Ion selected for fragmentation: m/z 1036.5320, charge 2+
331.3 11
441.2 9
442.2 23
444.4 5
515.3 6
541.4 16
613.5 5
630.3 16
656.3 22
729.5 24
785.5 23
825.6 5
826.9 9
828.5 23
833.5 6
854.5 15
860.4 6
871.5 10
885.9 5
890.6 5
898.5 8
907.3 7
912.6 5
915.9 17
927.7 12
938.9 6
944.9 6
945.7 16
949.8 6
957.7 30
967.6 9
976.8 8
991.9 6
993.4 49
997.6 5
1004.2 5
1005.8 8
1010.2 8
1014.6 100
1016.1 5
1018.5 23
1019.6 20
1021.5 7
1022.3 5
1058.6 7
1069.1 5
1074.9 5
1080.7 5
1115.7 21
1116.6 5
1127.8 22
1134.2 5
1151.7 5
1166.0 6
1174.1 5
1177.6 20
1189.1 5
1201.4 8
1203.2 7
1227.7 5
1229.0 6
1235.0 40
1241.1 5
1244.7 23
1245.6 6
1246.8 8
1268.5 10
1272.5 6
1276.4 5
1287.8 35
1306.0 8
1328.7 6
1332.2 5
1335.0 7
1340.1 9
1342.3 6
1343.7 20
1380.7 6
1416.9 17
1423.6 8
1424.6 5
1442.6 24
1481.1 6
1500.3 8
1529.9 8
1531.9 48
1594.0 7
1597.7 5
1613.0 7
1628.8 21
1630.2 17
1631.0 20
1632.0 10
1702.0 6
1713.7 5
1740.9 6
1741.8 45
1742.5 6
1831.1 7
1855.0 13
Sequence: (cam)-AIEAVDEC(cam)LGEVVDAILAK
Confidence: moderate, 75%
Fragment annotation:
* 331.3 = y3
* 442.2 = b4
* 444.4 = y4
* 515.3 = y5
* 541.4 = b5
* 613.5 = y6-NH3
* 630.3 = y6
* 656.3 = b6
* 729.5 = y7
* 785.5 = b7
* 828.5 = y8
* 915.9 = y17++
* 945.7 = b8
* 957.7 = y9
* 997.6 = y10-NH3
* 1014.6 = y10
* 1058.6 = b9
* 1115.7 = b10
* 1116.6 = b10 isotope
* 1127.8 = y11
* 1244.7 = b11
* 1245.6 = b11 isotope
* 1287.8 = y12
* 1343.7 = b12
* 1416.9 = y13
* 1442.6 = b13
* 1531.9 = y14
* 1613.0 = y15-H2O
* 1628.8 = b15
* 1631.0 = y15
* 1632.0 = y15 isotope
* 1702.0 = y16
* 1741.8 = b16
* 1831.1 = y17
* 1855.0 = b17

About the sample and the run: The specimen is from Bacillus subtilis subsp. subtilis str. 168. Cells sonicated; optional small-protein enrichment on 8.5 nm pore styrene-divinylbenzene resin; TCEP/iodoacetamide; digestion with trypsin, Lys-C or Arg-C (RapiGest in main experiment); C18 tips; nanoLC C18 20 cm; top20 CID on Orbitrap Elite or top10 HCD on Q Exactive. Conditions of this sample: strain: 168 trp+; material: cells; extract: Lys-C digest; method: LTQ Orbitrap Elite, CID. The protease here was trypsin. The data were collected using CID fragmentation. Expect fragment mass errors of up to 0.5 m/z.